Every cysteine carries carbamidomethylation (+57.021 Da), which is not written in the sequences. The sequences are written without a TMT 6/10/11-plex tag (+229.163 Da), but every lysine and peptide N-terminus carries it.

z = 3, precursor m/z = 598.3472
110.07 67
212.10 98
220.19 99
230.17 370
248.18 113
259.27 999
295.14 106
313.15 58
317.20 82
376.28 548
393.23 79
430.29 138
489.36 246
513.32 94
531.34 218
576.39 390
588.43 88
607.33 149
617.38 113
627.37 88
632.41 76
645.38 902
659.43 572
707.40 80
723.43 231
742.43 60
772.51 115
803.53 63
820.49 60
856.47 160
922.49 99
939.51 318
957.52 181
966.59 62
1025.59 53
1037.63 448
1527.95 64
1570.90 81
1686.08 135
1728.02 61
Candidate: SITNPNTIM[Oxidation]SIK
Est. probability: 0.99
Elemental formula: C72[13C]8H139N17[15N]2O24S; Precursor error: +1.5 ppm; Share of listed intensity explained: 64%; From protein: Chaperone protein DnaK (dnaK, P17820); Location: 57-68; Species: Bacillus subtilis; Precursor neutral mass: 1792.020 Da; Cleavage: one end was not made by the enzyme; Order not fixed by the main ion series: none
Ions assigned: 645.38 is b4 | 659.43 is y4-CH4SO | 376.28 is y1 | 576.39 is y3 | 230.17 is tag ion | 939.51 is b7-H2O | 489.36 is y2 | 723.43 is y4 | 531.34 is b3 | 957.52 is b7 | 856.47 is b6 | 430.29 is b2 | 772.51 is y5-CH4SO | 617.38 is a4 | 295.14 is internal-TNP-H2O | 212.10 is internal-NP | 513.32 is b3-H2O | 627.37 is b4-H2O | 317.20 is b1 | 742.43 is b5 | 313.15 is internal-TNP

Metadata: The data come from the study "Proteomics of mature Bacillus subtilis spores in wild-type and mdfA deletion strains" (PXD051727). Source organism: Bacillus subtilis PY79. Proteolysis: trypsin. The instrument in this experiment was Orbitrap Fusion.